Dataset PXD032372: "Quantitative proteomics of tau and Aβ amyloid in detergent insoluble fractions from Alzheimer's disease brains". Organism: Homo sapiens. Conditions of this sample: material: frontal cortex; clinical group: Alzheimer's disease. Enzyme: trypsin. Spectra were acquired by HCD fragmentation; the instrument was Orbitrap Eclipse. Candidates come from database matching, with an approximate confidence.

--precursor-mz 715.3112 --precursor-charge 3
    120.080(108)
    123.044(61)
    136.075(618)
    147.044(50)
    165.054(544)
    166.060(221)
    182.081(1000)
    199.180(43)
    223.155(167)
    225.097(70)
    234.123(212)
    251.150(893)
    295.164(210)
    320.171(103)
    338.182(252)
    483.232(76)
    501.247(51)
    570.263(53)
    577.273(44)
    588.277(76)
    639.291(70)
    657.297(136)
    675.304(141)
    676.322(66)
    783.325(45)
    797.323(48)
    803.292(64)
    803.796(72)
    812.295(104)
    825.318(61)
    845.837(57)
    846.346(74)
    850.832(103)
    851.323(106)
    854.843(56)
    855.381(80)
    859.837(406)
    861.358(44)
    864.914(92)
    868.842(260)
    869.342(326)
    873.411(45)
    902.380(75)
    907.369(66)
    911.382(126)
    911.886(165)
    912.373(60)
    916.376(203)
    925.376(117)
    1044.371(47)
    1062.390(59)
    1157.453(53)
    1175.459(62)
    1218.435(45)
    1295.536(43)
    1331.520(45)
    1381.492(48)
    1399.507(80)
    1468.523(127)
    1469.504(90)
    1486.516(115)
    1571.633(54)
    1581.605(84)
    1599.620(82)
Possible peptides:
1) LHSYSSPTFC[Carbamidomethyl]DHC[Carbamidomethyl]GSLLY	0.99
Elemental formula: C94H134N24O30S2
Error: -1.0 ppm
Share of listed intensity explained: 59%
Cleavages seen: 11 of 17
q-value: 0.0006
Source protein: Protein kinase C gamma type (PRKCG, P05129)
Location: 105-122
Organism: Homo sapiens
Measured neutral mass: 2142.912 Da
Marked peaks:
immonium F 120.080
immonium Y 136.075
y1 182.081
a2 223.155
int(HS) 225.097
b2 251.150
y2 295.164
b3-H2O 320.171
b3 338.182
b4-H2O 483.232
b4 501.247
b5-H2O 570.263
b5 588.277
b6-H2O 657.297
b6 675.304
b14^2 825.318
b15-H2O^2 859.837
b15^2 868.842
b15^2 13C 869.342
b8 873.411
b16-H2O^2 916.376
b16^2 925.376
b11 1295.536